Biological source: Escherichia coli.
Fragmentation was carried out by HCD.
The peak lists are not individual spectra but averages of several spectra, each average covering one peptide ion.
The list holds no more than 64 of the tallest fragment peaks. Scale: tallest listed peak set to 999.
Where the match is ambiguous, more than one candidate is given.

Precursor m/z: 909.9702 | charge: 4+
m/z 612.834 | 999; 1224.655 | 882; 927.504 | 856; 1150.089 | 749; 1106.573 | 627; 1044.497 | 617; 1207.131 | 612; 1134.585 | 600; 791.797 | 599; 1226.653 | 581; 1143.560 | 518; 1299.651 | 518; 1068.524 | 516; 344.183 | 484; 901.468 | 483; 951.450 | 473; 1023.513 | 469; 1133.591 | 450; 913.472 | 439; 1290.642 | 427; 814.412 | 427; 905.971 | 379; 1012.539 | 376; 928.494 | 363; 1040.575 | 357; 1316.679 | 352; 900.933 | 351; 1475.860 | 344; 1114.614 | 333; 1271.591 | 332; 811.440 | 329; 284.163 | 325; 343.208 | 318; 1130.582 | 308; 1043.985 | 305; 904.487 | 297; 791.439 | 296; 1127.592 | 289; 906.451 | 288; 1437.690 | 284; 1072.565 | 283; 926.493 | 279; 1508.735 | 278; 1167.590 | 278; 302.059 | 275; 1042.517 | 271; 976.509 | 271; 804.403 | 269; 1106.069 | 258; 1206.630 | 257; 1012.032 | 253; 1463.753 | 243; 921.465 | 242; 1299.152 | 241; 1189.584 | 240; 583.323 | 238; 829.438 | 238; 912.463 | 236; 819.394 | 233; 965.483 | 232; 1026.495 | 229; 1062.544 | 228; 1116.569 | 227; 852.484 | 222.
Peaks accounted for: 343.208 (b3) | 612.834 (y11++) | 804.403 (y22+++) | 811.440 (y6-H2O) | 814.412 (b8) | 829.438 (y6) | 912.463 (y16++) | 927.504 (b9) | 928.494 (b9 isotope) | 976.509 (y17++) | 1012.032 (y18++) | 1012.539 (y18++ isotope) | 1040.575 (b10) | 1068.524 (y19-H2O++) | 1106.069 (y20++) | 1106.573 (y20++ isotope) | 1127.592 (y10) | 1206.630 (y11-H2O) | 1207.131 (b23++) | 1224.655 (y11) | 1226.653 (b12) | 1290.642 (y24-NH3++) | 1299.152 (y24++) | 1299.651 (y24++ isotope)
Rank 1: VSRPSADTIIGELSGMAKDFLSHPGGIAHFEQLR, 0.90
Molecular formula: C160H254N46O49S; Theoretical neutral mass: 3635.8518 Da; Bond coverage: 12 of 33; Protein: HTH-type transcriptional repressor NanR (nanR, P0A8W0); Order not fixed by the main ion series: V1-R3, P4-T8, G11-E12, L13-S14, G15-M16, D19-H23, G25-A28, H29-R34